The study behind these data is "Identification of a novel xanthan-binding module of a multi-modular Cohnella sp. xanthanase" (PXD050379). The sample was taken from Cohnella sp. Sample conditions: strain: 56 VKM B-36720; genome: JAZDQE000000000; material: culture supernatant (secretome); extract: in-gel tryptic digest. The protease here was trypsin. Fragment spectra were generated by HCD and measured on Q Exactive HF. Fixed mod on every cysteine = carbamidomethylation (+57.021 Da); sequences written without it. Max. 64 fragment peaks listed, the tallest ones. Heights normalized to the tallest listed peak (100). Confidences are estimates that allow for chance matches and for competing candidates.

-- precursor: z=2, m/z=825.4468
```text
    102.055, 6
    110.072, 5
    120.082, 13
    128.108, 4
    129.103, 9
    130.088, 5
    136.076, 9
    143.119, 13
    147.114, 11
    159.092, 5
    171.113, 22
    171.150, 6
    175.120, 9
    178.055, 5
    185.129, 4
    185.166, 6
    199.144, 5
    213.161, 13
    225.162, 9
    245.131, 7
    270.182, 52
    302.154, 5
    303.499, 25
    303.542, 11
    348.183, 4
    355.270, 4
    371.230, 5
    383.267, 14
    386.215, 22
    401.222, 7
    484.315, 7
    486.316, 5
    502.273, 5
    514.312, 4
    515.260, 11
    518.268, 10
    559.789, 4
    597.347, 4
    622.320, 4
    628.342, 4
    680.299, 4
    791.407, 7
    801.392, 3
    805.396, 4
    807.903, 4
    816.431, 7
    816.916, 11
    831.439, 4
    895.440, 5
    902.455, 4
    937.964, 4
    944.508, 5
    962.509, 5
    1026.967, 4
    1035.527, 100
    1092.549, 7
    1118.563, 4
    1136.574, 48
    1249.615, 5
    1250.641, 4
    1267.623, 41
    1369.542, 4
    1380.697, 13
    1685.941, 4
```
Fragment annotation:
E immonium: 102.055
F immonium: 120.082
Y immonium: 136.076
a2: 143.119
b2: 171.113
y1: 175.120
int(IV-28): 185.166
int(IV): 213.161
int(LM): 245.131
b3: 270.182
a4: 355.270
b4: 383.267
y3: 386.215
a5: 486.316
b5: 514.312
y4: 515.260
y8(2+): 518.268
y9-18(2+): 559.789
b6-18: 597.347
y5: 628.342
y6: 791.407
prec-18(2+): 816.431
y8: 1035.527
y9-18: 1118.563
y9: 1136.574
y10-18: 1249.615
y10: 1267.623
y11: 1380.697
Match: GIVLMTPFYLEPNR, very high
Chemical formula: C77H120N18O20S; Monoisotopic mass: 1648.8647 Da; Precursor mass error: +8.7 ppm; Intensity explained: 68%; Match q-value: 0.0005; Observed mass: 1648.879 Da; Residues whose order the peaks leave open: G1-I2, P7-F8, P12-N13